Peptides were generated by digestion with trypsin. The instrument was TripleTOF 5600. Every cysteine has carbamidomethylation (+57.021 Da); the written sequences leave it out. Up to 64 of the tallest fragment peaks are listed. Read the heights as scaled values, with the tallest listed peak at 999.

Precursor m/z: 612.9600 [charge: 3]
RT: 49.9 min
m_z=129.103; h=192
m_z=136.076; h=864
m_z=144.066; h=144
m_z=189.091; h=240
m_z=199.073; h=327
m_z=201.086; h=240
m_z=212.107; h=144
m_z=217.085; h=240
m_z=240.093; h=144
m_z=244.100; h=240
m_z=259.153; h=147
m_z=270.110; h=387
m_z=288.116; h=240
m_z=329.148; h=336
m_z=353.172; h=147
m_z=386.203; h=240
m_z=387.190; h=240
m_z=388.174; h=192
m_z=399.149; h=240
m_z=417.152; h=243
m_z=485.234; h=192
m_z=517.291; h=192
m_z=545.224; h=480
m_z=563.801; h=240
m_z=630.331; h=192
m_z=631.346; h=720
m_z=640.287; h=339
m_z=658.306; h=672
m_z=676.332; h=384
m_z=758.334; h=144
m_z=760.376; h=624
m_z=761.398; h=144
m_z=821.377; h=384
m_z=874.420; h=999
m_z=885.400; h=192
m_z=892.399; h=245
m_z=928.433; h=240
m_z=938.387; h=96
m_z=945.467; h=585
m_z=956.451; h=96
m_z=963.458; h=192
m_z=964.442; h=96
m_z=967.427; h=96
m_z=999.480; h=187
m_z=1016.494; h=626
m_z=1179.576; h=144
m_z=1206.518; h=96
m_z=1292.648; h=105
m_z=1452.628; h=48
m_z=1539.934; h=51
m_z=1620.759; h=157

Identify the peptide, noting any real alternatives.
DTAEQIYAANENLQEK - almost certain

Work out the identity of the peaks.
874.42 is y7 | 136.08 is Imm-Y | 631.35 is y5 | 658.31 is b6 | 1016.49 is y9 | 760.38 is y6 | 945.47 is y8 | 545.22 is b5 | 270.11 is b3-H2O | 821.38 is b7 | 640.29 is b6-H2O | 329.15 is internal AEQ | 199.07 is b2-H2O | 892.40 is b8 | 189.09 is a2 | 201.09 is internal AE | 217.09 is b2 | 288.12 is b3 | 386.20 is y3-H2O | 387.19 is y3-NH3 | 399.15 is b4-H2O | 928.43 is y8-NH3 | 129.10 is y1-H2O | 485.23 is internal ENLQ | 517.29 is y4 | 963.46 is b9 | 999.48 is y9-NH3 | 1620.76 is y14 | 259.15 is y4^2 | 1179.58 is y10 | 1292.65 is y11 | 1206.52 is b11

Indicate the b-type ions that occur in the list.
b2, b3, b5, b6, b7, b8, b9 and b11.

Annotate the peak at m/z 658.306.
m/z 658.306 is labelled b6, which refers to the first 6 residues (DTAEQI), charge 1+.